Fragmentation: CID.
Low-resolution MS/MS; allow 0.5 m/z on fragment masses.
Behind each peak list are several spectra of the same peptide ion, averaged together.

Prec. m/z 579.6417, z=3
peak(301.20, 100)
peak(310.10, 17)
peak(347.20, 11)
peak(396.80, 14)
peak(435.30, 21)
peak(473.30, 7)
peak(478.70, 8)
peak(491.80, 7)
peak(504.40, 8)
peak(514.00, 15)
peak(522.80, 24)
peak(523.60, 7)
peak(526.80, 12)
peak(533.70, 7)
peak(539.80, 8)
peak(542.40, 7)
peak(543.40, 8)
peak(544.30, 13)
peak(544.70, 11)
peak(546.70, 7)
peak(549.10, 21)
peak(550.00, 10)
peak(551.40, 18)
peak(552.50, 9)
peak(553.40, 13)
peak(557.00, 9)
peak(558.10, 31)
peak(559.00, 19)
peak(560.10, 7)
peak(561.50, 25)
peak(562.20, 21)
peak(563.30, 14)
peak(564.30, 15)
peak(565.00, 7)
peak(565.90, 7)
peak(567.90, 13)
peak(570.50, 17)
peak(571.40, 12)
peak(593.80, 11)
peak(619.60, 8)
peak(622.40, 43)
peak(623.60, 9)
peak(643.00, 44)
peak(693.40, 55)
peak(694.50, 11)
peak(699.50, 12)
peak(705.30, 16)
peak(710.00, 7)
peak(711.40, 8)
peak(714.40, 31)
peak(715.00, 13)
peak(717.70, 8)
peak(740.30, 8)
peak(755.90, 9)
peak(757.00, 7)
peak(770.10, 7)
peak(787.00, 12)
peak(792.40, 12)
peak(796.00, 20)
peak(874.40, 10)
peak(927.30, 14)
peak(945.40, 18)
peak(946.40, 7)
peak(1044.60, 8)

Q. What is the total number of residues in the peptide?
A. 15 amino acid residues.

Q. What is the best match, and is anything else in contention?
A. EPLIEEYAVAAQIYK - near certain

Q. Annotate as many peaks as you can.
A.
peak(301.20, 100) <?>
peak(310.10, 17) <y2+>
peak(347.20, 11) <?>
peak(396.80, 14) <y7++>
peak(435.30, 21) <b4-H2O+>
peak(473.30, 7) <b8++>
peak(478.70, 8) <?>
peak(491.80, 7) <?>
peak(504.40, 8) <?>
peak(514.00, 15) <y9++ or b9-H2O++>
peak(522.80, 24) <b9++>
peak(523.60, 7) <?>
peak(526.80, 12) <?>
peak(533.70, 7) <?>
peak(539.80, 8) <?>
peak(542.40, 7) <?>
peak(543.40, 8) <?>
peak(544.30, 13) <?>
peak(544.70, 11) <?>
peak(546.70, 7) <?>
peak(549.10, 21) <?>
peak(550.00, 10) <?>
peak(551.40, 18) <y4+>
peak(552.50, 9) <?>
peak(553.40, 13) <?>
peak(557.00, 9) <?>
peak(558.10, 31) <b10++>
peak(559.00, 19) <?>
peak(560.10, 7) <?>
peak(561.50, 25) <?>
peak(562.20, 21) <?>
peak(563.30, 14) <?>
peak(564.30, 15) <b5-H2O+>
peak(565.00, 7) <?>
peak(565.90, 7) <?>
peak(567.90, 13) <?>
peak(570.50, 17) <?>
peak(571.40, 12) <?>
peak(593.80, 11) <b11++>
peak(619.60, 8) <?>
peak(622.40, 43) <y5+>
peak(623.60, 9) <y5+ iso1>
peak(643.00, 44) <y11++>
peak(693.40, 55) <y6+>
peak(694.50, 11) <y6+ iso1>
peak(699.50, 12) <y12++>
peak(705.30, 16) <?>
peak(710.00, 7) <?>
peak(711.40, 8) <b6+>
peak(714.40, 31) <b13++>
peak(715.00, 13) <?>
peak(717.70, 8) <?>
peak(740.30, 8) <?>
peak(755.90, 9) <y13++>
peak(757.00, 7) <?>
peak(770.10, 7) <?>
peak(787.00, 12) <?>
peak(792.40, 12) <y7+>
peak(796.00, 20) <?>
peak(874.40, 10) <b7+>
peak(927.30, 14) <?>
peak(945.40, 18) <b8+>
peak(946.40, 7) <b8+ iso1>
peak(1044.60, 8) <b9+>

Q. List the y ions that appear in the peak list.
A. y2, y4, y5, y6, y7, y11, y12 and y13.

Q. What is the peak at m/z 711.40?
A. At m/z 711.40: b6+, corresponding to the first 6 residues (EPLIEE), charge 1+.